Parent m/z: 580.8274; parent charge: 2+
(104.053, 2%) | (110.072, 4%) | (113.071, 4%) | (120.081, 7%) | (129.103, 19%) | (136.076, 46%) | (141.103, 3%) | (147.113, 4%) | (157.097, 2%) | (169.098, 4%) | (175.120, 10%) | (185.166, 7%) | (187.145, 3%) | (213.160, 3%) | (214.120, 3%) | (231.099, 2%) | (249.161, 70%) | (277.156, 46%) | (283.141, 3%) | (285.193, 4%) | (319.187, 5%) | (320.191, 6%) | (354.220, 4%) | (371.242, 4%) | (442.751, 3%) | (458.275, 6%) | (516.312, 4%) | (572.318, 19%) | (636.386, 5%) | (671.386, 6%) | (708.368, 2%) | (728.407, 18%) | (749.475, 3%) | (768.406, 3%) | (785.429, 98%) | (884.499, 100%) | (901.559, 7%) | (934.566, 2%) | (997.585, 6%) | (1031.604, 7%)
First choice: YLVGGVNSPVR, very strong, 99%
Modified residues: none
Calculated mass: 1159.6350 Da
Precursor error: +4.6 ppm
Intensity explained: 85%
Cleavages seen: 9 of 10
Protein match: Glutamate-1-semialdehyde 2,1-aminomutase (hemL, Q6M0P5)
Observed mass: 1159.640 Da
Stretches of unproven order: P9-V10
Interpreted peaks:
(104.053, 2%) "none" | (110.072, 4%) "none" | (113.071, 4%) "none" | (120.081, 7%) "none" | (129.103, 19%) "int. VG-CO" | (136.076, 46%) "Imm-Y" | (141.103, 3%) "none" | (147.113, 4%) "none" | (157.097, 2%) "int. VG" | (169.098, 4%) "none" | (175.120, 10%) "y1" | (185.166, 7%) "int. LV-CO" | (187.145, 3%) "none" | (213.160, 3%) "int. LV" | (214.120, 3%) "int. VN" | (231.099, 2%) "none" | (249.161, 70%) "a2" | (277.156, 46%) "b2" | (283.141, 3%) "none" | (285.193, 4%) "none" | (319.187, 5%) "none" | (320.191, 6%) "none" | (354.220, 4%) "none" | (371.242, 4%) "y3" | (442.751, 3%) "y9++" | (458.275, 6%) "y4" | (516.312, 4%) "none" | (572.318, 19%) "y5" | (636.386, 5%) "none" | (671.386, 6%) "y6" | (708.368, 2%) "none" | (728.407, 18%) "y7" | (749.475, 3%) "none" | (768.406, 3%) "y8-NH3" | (785.429, 98%) "y8" | (884.499, 100%) "y9" | (901.559, 7%) "none" | (934.566, 2%) "none" | (997.585, 6%) "y10" | (1031.604, 7%) "none"

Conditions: The study covers Nitratidesulfovibrio vulgaris str. Hildenborough and Methanococcus maripaludis S2. Experimental condition: material: whole cells; medium: CCMA medium, anaerobic, 37 °C; time: stationary phase. The peptides result from digestion with trypsin. Instrument: Orbitrap Exploris 480 (fragmentation by HCD).